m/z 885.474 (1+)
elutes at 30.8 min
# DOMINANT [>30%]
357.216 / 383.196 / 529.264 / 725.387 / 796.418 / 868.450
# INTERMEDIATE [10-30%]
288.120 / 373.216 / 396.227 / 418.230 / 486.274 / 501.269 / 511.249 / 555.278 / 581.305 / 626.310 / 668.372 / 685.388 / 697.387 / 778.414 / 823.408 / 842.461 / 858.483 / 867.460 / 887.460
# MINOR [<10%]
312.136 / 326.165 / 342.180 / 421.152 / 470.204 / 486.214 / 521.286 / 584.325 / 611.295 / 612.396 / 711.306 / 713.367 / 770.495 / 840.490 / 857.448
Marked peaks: 357.216 (y4), 685.388 (y7), 288.120 (b3), 529.264 (b5), 626.310 (b6), 725.387 (b7), 796.418 (b8), 668.372 (y7-NH3), 383.196 (b4-H2O), 511.249 (b5-H2O), 778.414 (b8-H2O), 501.269 (a5), 697.387 (a7), 867.460 (precursor-H2O), 868.450 (precursor-NH3), 396.227 (internal QPVA)
Assignment: AESLQPVAA
Assignment confidence: confident, 99%
Could also be: none in contention
Modifications: none
Formula: C38H64N10O14
Theoretical neutral mass: 884.4603 Da
Backbone bonds with an ion: 6 of 8
Protein's organism: Homo sapiens
Precursor neutral mass: 884.467 Da
Order taken from the database: A1-E2, L4-Q5

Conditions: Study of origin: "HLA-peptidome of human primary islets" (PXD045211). Sample organism: Homo sapiens. Recorded for this sample: material: pancreatic islets; clinical group: non-diabetic donor; treatment: none (untreated); extract: HLA class I-bound peptides (W6/32 immunoprecipitation). No digest: the peptides were measured without adding a protease. Measured on timsTOF SCP.